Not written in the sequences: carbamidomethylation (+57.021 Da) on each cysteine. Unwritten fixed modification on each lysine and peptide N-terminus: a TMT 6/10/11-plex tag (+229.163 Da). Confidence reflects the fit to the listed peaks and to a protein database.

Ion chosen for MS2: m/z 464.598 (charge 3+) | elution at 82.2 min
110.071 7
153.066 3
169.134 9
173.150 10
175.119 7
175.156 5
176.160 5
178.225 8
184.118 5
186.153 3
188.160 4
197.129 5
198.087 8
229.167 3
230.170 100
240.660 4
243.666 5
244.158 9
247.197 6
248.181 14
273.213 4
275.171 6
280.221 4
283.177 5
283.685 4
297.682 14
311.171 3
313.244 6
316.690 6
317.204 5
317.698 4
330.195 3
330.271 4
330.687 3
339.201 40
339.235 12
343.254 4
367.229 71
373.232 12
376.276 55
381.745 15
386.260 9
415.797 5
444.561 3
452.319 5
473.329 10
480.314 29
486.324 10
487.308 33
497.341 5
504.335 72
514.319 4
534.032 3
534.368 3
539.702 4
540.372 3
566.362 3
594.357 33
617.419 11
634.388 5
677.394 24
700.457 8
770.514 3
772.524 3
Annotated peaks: y1 at 376.276, y2 at 504.335, y3 at 617.419, b1 at 367.229, b1^2 at 184.118, b2 at 480.314, b2^2 at 240.660, b3 at 594.357, b3^2 at 297.682, y2-H2O at 486.324, y2-NH3 at 487.308, y2-NH3^2 at 244.158, y4-H3PO4 at 700.457, b4-H3PO4 at 677.394, b4-H3PO4^2 at 339.201, a1 at 339.235, a2 at 452.319, a3 at 566.362, imm(H) at 110.071, intact tag at 230.170
Peptide call: HLNT(ph)IQK, almost certain, 99%
Modified residues: phosphorylation on T4 | Chemical formula: C53[13C]8H105N14[15N]2O18P | Matched intensity: 69% | Species: Mus musculus | Measured neutral mass: 1390.772 Da

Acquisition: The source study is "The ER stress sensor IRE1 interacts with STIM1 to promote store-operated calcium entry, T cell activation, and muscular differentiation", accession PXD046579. Sampled organism(s): Mus musculus. Recorded for this sample: strain: mouse embryonic fibroblasts; material: cells; medium: 25 mM glucose medium; extract: Fe-NTA phosphopeptide enrichment; mixed genotypes: IRE1 knockout and IRE1 knockout with IRE1-HA re-expression. Proteins were cut into peptides with trypsin. Note that the data were acquired on Orbitrap Fusion Lumos with HCD fragmentation.